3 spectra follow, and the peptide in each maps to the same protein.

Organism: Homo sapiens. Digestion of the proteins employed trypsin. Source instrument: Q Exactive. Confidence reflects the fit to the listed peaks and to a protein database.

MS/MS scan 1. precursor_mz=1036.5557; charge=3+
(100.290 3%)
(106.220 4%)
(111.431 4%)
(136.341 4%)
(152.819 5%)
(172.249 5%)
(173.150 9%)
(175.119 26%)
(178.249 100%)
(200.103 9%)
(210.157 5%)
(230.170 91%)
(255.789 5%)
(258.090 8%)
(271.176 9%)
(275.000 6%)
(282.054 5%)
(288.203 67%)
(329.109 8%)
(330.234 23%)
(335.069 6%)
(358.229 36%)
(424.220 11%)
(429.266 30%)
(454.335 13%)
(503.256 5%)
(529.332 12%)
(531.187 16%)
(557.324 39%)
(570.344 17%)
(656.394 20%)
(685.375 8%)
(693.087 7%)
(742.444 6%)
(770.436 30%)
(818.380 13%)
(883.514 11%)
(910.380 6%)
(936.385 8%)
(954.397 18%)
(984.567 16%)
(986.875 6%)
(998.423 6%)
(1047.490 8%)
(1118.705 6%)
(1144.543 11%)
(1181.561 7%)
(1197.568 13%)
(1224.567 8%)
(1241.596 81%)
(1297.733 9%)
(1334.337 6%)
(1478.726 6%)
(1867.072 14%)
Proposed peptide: [TMT6plex]-QAQVNLTVVDK[TMT6plex]PDPPAGTPC[Carbamidomethyl]ASDIR
Posterior probability: 0.99
Fragment annotation: 175.119 y1, 288.203 y2, 818.380 y7, 1047.490 y10, 1144.543 y11, 1241.596 y12, 358.229 b1, 429.266 b2, 557.324 b3, 656.394 b4, 770.436 b5, 883.514 b6, 984.567 b7, 1297.733 b10, 1867.072 b13, 271.176 y2-NH3, 1224.567 y12-NH3, 330.234 a1, 529.332 a3, 742.444 a5, 200.103 AQ internal, 258.090 PC[Carbamidomethyl] internal, 424.220 PPAGT internal, 531.187 PC[Carbamidomethyl]ASD internal, 570.344 DK[TMT6plex]P internal, 685.375 DK[TMT6plex]PD internal, 230.170 tag ion

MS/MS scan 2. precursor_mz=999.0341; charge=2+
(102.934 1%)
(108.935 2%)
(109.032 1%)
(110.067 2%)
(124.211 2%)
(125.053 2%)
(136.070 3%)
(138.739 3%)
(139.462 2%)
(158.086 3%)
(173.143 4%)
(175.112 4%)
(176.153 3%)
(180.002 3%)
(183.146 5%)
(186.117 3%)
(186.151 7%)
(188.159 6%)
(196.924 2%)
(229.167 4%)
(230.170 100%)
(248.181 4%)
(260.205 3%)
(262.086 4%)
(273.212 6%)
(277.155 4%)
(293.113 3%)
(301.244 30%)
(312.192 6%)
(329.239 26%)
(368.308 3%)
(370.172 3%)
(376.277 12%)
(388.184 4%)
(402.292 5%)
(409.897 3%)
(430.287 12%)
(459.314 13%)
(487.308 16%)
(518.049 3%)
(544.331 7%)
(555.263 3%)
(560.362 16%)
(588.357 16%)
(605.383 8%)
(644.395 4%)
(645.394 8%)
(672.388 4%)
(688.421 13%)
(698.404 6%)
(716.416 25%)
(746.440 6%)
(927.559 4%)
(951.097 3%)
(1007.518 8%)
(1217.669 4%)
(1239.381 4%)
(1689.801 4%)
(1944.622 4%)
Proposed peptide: [TMT6plex]-VTGTQPITC[Carbamidomethyl]TWM[Oxidation]K[TMT6plex]
Posterior probability: 0.99
Fragment annotation: 376.277 y1, 329.239 b1, 430.287 b2, 487.308 b3, 588.357 b4, 716.416 b5, 645.394 y3-CH4SO, 746.440 y4-CH4SO, 1007.518 y6-CH4SO, 698.404 b5-H2O, 301.244 a1, 402.292 a2, 459.314 a3, 560.362 a4, 688.421 a5, 312.192 PIT internal, 388.184 TGTQ internal, 230.170 tag ion

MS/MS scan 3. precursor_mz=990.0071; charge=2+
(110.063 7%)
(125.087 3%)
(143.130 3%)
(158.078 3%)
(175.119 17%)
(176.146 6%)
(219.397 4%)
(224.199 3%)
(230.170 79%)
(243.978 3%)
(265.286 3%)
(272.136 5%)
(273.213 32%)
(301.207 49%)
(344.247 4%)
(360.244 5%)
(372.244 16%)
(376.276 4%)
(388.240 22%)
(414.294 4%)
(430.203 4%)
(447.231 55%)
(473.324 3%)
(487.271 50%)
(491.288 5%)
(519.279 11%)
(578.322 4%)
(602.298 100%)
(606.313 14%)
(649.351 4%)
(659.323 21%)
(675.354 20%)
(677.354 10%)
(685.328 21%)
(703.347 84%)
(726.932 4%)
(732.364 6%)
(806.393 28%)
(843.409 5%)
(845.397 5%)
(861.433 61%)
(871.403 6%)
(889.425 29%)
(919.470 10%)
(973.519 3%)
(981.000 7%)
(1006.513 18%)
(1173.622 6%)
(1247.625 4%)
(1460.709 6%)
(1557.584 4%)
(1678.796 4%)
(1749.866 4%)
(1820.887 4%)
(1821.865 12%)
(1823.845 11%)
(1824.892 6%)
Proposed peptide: [TMT6plex]-ASMSAELSIQGLDSANR
Posterior probability: 0.99
Fragment annotation: 175.119 y1, 447.231 y4, 732.364 y7, 973.519 y9, 1173.622 y11, 1678.796 y16, 301.207 b1, 388.240 b2, 519.279 b3, 606.313 b4, 677.354 b5, 806.393 b6, 919.470 b7, 1006.513 b8, 272.136 y2-NH3, 430.203 y4-NH3, 843.409 y8-NH3, 273.213 a1, 360.244 a2, 491.288 a3, 578.322 a4, 649.351 a5, 981.000 parent-H2O++, 230.170 tag ion

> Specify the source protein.
Myosin light chain kinase, smooth muscle (MYLK, Q15746).